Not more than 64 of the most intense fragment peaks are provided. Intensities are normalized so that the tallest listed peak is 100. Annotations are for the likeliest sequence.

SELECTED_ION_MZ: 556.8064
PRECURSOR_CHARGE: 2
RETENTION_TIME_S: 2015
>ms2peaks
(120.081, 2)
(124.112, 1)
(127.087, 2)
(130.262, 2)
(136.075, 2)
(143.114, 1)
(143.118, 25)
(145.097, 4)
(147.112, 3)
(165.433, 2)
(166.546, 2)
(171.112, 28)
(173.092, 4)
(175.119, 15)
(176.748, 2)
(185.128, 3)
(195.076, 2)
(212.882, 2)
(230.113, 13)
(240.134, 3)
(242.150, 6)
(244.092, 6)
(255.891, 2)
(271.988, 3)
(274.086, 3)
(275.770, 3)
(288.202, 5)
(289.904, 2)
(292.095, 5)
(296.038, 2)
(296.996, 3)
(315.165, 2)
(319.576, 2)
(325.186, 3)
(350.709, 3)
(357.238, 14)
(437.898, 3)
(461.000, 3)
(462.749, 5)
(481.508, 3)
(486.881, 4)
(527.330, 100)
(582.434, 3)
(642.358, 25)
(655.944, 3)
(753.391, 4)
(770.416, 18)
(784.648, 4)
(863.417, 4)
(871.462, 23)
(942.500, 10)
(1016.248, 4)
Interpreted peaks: 175.119 y1 +R, 288.202 y2 +I, 527.330 y5 +PAA, 642.358 y6 +D, 770.416 y7 +Q, 871.462 y8 +T, 942.500 y9 +A, 171.112 b2 +GL, 242.150 b3 +A, 753.391 y7-NH3, 462.749 y9-H2O^2, 325.186 b4-H2O, 143.118 a2, 145.097 int AT-CO, 173.092 int AT, 185.128 int LA, 230.113 int TQ, 240.134 int PAA, 244.092 int QD
Sequences that fit:
1. GLATQDPAAIR, 99%
Chemical formula: C47H81N15O16; Theoretical neutral mass: 1111.5986 Da; Precursor error: -0.3 ppm; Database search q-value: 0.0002; Protein: Host attachment protein (THSYN_26030, A0A2K8UET4); Taxon: Candidatus Thiodictyon; Stretches of unproven order: G1-L2, P7-A9

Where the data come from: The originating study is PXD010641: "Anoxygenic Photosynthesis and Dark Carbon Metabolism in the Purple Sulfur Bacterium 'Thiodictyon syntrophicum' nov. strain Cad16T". Taxon: Candidatus Thiodictyon syntrophicum str. Cad16. The sample: strain: Cad16T; genome: GCA_002813775.1; material: cells from in situ dialysis bag culture; medium: autotrophic Pfennig's medium II; setting: Lake Cadagno chemocline, in situ. Digest: trypsin. Data were collected with HCD fragmentation on Q Exactive.